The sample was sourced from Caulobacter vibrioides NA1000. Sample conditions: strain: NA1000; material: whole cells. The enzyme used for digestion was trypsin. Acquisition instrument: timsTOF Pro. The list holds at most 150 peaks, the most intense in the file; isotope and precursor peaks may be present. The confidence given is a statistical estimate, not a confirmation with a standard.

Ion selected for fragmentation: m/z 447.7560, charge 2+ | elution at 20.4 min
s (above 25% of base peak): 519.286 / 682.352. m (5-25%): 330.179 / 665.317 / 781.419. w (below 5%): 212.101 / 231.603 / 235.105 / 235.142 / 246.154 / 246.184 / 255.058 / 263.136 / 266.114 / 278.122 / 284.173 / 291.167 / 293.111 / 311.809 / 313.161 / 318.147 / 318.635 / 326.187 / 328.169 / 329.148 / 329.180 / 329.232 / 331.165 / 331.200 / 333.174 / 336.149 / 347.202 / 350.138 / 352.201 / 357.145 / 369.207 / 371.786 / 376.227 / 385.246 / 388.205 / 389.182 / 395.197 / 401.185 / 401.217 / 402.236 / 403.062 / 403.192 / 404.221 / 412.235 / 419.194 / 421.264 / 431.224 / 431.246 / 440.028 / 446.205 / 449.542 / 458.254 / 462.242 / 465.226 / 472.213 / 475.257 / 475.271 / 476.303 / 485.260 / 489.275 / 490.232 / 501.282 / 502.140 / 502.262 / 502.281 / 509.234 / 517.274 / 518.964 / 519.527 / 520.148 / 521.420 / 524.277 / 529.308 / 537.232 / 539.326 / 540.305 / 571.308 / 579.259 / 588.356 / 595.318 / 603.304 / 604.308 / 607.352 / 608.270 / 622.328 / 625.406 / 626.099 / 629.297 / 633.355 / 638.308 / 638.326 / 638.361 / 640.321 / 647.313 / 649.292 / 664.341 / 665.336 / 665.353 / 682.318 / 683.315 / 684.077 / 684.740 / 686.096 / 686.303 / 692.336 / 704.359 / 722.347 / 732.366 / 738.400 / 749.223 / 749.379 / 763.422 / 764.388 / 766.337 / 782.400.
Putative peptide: LVYATTAR (prob. 0.99)
PTMs: none; Molecular formula: C40H67N11O12; Protein match: LasT-family rRNA methylase (CCNA_02605, A0A0H3CB27); Taxon: Caulobacter vibrioides; Observed mass: 893.497 Da; Order not shown by the fragments: A4-T5, A7-R8
Ion assignments: 235.105 -> YA internal, 246.154 -> y2, 330.179 -> y3-NH3, 347.202 -> y3, 376.227 -> b3, 431.224 -> y4-NH3, 501.282 -> y5-H2O, 502.262 -> y5-NH3, 519.286 -> y5, 664.341 -> y6-H2O, 665.317 -> y6-NH3, 682.352 -> y6, 763.422 -> y7-H2O, 764.388 -> y7-NH3, 781.419 -> y7